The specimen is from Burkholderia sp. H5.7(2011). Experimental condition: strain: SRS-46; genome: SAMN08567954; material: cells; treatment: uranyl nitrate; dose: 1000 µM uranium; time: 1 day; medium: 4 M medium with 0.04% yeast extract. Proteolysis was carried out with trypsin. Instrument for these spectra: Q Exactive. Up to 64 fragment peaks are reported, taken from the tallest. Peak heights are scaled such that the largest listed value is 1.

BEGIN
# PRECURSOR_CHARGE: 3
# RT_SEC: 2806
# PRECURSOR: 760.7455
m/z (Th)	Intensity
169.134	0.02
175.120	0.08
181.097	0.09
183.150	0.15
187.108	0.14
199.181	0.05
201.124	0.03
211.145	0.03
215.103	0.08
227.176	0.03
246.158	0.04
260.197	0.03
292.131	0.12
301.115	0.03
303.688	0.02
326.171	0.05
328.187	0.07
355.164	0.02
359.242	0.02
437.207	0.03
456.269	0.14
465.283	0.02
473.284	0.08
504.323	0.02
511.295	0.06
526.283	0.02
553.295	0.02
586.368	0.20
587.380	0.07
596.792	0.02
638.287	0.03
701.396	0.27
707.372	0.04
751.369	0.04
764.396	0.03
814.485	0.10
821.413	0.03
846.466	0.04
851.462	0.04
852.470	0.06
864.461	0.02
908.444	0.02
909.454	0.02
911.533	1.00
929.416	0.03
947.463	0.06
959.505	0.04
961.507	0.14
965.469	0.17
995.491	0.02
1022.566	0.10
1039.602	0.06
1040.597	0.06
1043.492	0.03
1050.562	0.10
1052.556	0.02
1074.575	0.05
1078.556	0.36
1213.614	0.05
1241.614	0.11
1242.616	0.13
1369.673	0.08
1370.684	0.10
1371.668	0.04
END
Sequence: DVLIEHGGSGLYQPIDLNIAR [probable, 90%]
Chemical formula: C101H162N28O32
Calculated mass: 2279.1910 Da
Precursor mass error: +10.4 ppm
Intensity explained: 81%
Cleavages seen: 17 of 20
Protein match: ATP phosphoribosyltransferase (hisG, A0AAU8U956)
Location: 79-99
Order not shown by the fragments: D1-V2, I4-H6
Marked peaks: 175.12: y1, 183.15: int. PI-CO, 187.11: a2, 199.18: int. LI-CO, 211.15: int. PI, 215.10: b2, 227.18: int. LI, 246.16: y2, 292.13: int. YQ, 326.17: int. PID, 328.19: b3, 359.24: y3, 456.27: y8++, 473.28: y4, 511.30: y9-H2O++, 586.37: y5, 701.40: y6, 707.37: b6, 764.40: b7, 814.49: y7, 821.41: b8, 908.44: b9, 909.45: b9 13C, 911.53: y8, 947.46: b10-H2O, 965.47: b10, 1022.57: y9-NH3, 1039.60: y9, 1040.60: y9 13C, 1050.56: a11, 1074.58: y20-NH3++, 1078.56: b11, 1241.61: b12, 1242.62: b12 13C, 1369.67: b13, 1370.68: b13 13C